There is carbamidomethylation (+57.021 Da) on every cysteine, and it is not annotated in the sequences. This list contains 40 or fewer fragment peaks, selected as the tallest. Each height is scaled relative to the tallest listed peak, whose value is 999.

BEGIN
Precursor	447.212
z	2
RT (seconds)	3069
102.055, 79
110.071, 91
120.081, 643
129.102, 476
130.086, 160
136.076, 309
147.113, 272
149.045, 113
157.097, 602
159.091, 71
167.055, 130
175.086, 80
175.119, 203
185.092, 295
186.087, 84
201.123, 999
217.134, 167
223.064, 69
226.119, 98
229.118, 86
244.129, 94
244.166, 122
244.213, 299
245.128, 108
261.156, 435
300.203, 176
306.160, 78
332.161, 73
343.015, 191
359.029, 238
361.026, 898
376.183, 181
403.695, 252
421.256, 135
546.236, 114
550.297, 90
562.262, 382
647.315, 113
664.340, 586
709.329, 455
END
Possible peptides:
1. SPFWDNK, probability 0.99
Calculated mass: 892.4079 Da | Intensity explained: 45% | Bond coverage: 6 of 6 | Protein match: non-specific serine/threonine protein kinase (EHI_011510, C4M9I7) | Species: Entamoeba histolytica
Fragment ions: imm F (120.081) | a2 (157.097) | y1-18 (129.102) | y5 (709.329) | y2 (261.156) | y4 (562.262) | b2 (185.092) | y1 (147.113) | y6^2+ (403.695) | y3 (376.183) | y1-17 (130.086) | int(PFWD) (546.236) | y2-17 (244.129) | b3 (332.161) | imm W (159.091)

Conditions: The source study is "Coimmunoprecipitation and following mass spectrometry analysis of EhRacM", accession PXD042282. This sample is of Entamoeba histolytica HM-1:IMSS origin. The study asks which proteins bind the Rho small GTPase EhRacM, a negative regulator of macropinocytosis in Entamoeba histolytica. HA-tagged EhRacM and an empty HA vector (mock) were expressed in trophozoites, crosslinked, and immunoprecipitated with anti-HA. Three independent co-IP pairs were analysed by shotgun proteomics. The sample: strain: HM-1:IMSS; material: trophozoites; genotype: HA-EhRacM overexpression; treatment: DSP crosslinking; medium: BIS medium; extract: anti-HA co-immunoprecipitation eluate. Protease for the digest: trypsin. Instrument for these spectra: Orbitrap Fusion Lumos.